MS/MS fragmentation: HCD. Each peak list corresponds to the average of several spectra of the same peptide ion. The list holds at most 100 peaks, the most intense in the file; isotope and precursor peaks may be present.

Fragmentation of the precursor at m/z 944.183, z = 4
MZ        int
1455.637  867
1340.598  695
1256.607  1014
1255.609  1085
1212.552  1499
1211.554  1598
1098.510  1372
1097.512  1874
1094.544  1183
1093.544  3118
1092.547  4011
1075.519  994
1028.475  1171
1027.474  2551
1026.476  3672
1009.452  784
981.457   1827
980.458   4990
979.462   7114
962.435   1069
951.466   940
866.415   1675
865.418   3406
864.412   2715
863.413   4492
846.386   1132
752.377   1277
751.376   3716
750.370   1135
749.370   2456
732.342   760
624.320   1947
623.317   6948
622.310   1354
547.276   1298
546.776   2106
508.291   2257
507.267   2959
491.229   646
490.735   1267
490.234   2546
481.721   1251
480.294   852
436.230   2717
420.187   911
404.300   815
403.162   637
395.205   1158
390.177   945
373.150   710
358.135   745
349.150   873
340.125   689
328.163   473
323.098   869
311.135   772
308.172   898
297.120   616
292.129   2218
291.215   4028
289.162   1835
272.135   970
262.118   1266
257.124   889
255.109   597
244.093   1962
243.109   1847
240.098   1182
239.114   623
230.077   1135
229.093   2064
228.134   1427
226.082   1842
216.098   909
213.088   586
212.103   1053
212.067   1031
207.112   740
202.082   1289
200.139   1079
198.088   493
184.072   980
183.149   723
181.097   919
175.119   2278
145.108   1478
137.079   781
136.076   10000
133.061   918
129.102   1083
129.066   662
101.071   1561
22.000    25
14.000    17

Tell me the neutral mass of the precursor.
Using (m/z − 1.00728) × 4, the mass is 3772.703 Da.

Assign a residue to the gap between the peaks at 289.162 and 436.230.
Difference 147.068, in line with phenylalanine (F) (residue mass 147.068).

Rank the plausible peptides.
(+144.10)-YSLDQNNIYQQANSFNQFNENAYNQNAFNR [0.99]

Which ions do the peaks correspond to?
101.071: immonium Q; 136.076: immonium Y; 137.079: immonium Y 13C; 145.108: intact tag; 175.119: y1; 184.072: internal-NS-H2O; 200.139: internal-NI-CO; 202.082: internal-NS; 216.098: internal-DQ-CO; 228.134: internal-NI; 229.093: internal-NN; 243.109: internal-QN; 244.093: internal-DQ; 257.124: internal-QQ; 262.118: internal-FN; 272.135: y2-NH3; 289.162: y2; 292.129: internal-YQ; 308.172: b1; 328.163: internal-QQA; 349.150: internal-NSF; 358.135: internal-DQN; 390.177: internal-FNQ; 395.205: b2; 420.187: internal-YQQ; 436.230: y3; 480.294: a3; 491.229: internal-YQQA; 507.267: y4; 508.291: b3; 623.317: b4; 624.320: b4 13C; 732.342: y6-NH3; 749.370: y6; 750.370: y6 13C; 751.376: b5; 752.377: b5 13C; 846.386: y7-NH3; 863.413: y7; 864.412: y7 13C; 865.418: b6; 866.415: b6 13C; 951.466: a7; 962.435: b7-NH3; 979.462: b7; 980.458: b7 13C; 981.457: b7 13C2; 1009.452: y8-NH3; 1026.476: y8; 1027.474: y8 13C; 1028.475: y8 13C2; 1075.519: b8-NH3; 1092.547: b8; 1093.544: b8 13C; 1094.544: b8 13C2; 1097.512: y9; 1098.510: y9 13C; 1211.554: y10; 1212.552: y10 13C; 1255.609: b9; 1256.607: b9 13C; 1340.598: y11

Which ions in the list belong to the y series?
y1, y2, y3, y4, y6, y7, y8, y9, y10 and y11.